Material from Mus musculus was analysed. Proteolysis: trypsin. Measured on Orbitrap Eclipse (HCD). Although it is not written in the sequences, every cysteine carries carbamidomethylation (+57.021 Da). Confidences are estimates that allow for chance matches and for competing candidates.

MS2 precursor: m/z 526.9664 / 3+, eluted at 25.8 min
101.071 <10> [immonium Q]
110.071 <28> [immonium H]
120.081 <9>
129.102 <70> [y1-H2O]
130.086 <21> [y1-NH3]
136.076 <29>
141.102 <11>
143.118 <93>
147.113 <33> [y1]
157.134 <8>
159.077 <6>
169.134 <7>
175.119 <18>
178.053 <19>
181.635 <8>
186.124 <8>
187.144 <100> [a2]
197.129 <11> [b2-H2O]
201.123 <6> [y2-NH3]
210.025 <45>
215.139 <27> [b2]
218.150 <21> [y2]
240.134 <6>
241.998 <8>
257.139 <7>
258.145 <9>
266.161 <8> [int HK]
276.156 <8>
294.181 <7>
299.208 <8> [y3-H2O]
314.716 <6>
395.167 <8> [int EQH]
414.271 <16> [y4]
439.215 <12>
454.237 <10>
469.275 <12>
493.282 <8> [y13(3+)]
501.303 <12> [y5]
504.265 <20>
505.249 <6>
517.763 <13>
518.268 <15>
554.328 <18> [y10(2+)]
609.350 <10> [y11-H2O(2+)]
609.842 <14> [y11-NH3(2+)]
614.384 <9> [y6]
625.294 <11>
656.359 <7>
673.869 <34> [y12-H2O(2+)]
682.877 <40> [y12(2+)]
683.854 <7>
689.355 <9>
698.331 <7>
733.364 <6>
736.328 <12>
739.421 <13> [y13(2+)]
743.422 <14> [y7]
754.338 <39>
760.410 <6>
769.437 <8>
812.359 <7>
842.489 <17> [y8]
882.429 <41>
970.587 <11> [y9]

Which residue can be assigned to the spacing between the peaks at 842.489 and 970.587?
The two peaks differ by 128.098; this matches lysine (K), residue mass 128.095.

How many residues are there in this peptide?
14 residues long.

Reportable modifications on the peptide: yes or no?
No modifications to list.

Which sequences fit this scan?
1. TLEQHKVELSPVAK	0.99